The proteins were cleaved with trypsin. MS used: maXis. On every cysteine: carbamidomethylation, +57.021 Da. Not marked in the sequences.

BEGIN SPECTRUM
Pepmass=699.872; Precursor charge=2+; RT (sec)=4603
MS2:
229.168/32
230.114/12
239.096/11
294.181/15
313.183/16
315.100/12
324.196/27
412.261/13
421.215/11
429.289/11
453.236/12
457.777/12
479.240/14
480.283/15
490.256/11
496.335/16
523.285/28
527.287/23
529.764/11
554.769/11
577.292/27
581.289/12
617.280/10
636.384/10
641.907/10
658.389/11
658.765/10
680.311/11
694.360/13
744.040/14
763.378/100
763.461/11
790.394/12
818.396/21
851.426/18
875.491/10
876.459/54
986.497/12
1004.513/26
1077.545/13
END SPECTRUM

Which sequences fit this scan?
[-17.0265]-QVLAQIWSLSDR
Match probability: 99%
Competing matches: none

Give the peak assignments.
490.256: y4
577.292: y5
763.378: y6
876.459: y7
1004.513: y8
324.196: b3
523.285: b5
986.497: y8-H2O
529.764: y9-NH3++

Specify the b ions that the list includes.
b3 and b5.

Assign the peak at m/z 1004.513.
The peak at m/z 1004.513 is y8: the last 8 residues (QIWSLSDR), charge 1+.

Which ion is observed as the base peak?
The m/z 763.378 peak is y6, meaning the last 6 residues (WSLSDR), charge 1+.

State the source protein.
Calcium-binding EF hand family protein (ATEH1, Q9LM78), residues 43 to 54 (not unique: other genes encoding it, 4).